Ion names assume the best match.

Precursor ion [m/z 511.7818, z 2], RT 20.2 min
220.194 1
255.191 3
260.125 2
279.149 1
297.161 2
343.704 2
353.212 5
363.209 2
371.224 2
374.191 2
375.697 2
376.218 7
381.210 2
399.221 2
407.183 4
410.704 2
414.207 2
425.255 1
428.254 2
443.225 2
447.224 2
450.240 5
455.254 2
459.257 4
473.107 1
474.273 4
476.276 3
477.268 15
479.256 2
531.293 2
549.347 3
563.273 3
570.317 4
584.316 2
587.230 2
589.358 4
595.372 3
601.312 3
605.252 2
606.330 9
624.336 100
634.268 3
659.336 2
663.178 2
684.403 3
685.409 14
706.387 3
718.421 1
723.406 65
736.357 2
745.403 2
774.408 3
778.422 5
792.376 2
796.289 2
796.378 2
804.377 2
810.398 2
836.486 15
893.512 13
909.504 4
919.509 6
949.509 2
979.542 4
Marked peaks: 376.218: y4+ | 477.268: y5+ | 624.336: y6+ | 723.406: y7+ | 836.486: y8+ | 893.512: y9+ | 399.221: b4+ | 459.257: y5-H2O+ | 606.330: y6-H2O+ | 706.387: y7-NH3+ | 381.210: b4-H2O+ | 260.125: int(TGT)
Top hit: EGLVFTGTAK
Match confidence: 99%
Modified residues: none
Molecular formula: C46H75N11O15
Backbone bonds with an ion: 6 of 9

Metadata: The biological source of the sample is Phytophthora nicotianae. Experimental condition: material: zoospore cell body membrane fraction; time: zoospore stage; medium: V8 liquid medium, then 2% water agar for 7 days, zoospores released in water; extract: membrane-enriched (Mem-PER), SDS-PAGE gel band in-gel tryptic digest. Proteolytic enzyme: trypsin. MS used: timsTOF Pro.